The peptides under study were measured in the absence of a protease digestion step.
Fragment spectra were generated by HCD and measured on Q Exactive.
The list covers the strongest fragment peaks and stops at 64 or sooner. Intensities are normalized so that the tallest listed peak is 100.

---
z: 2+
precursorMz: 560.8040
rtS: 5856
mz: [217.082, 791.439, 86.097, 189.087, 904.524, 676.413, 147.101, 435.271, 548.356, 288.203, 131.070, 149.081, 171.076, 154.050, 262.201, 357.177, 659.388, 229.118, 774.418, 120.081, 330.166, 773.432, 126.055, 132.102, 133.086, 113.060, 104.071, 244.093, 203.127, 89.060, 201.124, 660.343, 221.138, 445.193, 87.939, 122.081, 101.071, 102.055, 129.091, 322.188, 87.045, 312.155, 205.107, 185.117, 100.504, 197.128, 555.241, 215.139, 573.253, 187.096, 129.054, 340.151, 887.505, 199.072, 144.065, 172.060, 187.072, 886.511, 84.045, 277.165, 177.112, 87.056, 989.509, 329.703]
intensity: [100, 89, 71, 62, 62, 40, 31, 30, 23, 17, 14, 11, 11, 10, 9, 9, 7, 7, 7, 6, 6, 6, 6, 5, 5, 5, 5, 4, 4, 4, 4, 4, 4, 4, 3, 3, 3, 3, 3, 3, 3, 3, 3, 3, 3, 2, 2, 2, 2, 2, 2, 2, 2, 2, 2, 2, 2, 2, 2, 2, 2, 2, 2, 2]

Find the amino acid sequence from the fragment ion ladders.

Precursor at m/z 560.8040 and 2+, hence neutral mass 1119.593 Da.

y series, read from the C-terminus, starting from water plus a proton (19.018):
y1 132.102: +113.084 = L/I
y2 288.203: +156.101 = R
y3 435.271: +147.068 = F
y4 548.356: +113.085 = L/I
y5 676.413: +128.057 = Q
y6 791.439: +115.026 = D
y7 904.524: +113.085 = L/I
Difference between MH+ and the last y ion: 216.08 = perhaps C + L/I, or D + T, or E + S (order unknown)

With a proton (1.007) as the starting point, the b ladder from the N-terminus reads:
b2 217.082: +216.075 = perhaps C + L/I, or D + T, or E + S (order unknown)
b3 330.166: +113.084 = L/I
b4 445.193: +115.027 = D
b5 573.253: +128.060 = Q
b(n) 989.509: +416.256 = a gap, left open
Whole peptide (MH+, less water) minus the last b ion: 113.08 = L/I

So far the sequence reads [gap 216.075]LDQLFRL, with masses in place of the unread parts. L stands for leucine or isoleucine, which have the same mass.

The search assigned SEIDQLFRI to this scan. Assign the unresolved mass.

SE accounts for the 216.075 gap (calc. 216.075).
The peptide's calculated mass is 1119.592 Da.

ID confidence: confident
Annotation:
| m/z | ion |
|---|---|
| 84.05 | immonium E-H2O |
| 86.10 | immonium L/I |
| 101.07 | immonium Q |
| 102.06 | immonium E |
| 120.08 | immonium F |
| 132.10 | y1 |
| 189.09 | a2 |
| 199.07 | b2-H2O |
| 201.12 | int(ID-CO) |
| 217.08 | b2 |
| 229.12 | int(ID) |
| 244.09 | int(DQ) |
| 288.20 | y2 |
| 312.16 | b3-H2O |
| 330.17 | b3 |
| 357.18 | int(IDQ) |
| 435.27 | y3 |
| 445.19 | b4 |
| 548.36 | y4 |
| 555.24 | b5-H2O |
| 573.25 | b5 |
| 659.39 | y5-NH3 |
| 676.41 | y5 |
| 773.43 | y6-H2O |
| 774.42 | y6-NH3 |
| 791.44 | y6 |
| 886.51 | y7-H2O |
| 887.51 | y7-NH3 |
| 904.52 | y7 |
| 989.51 | b8 |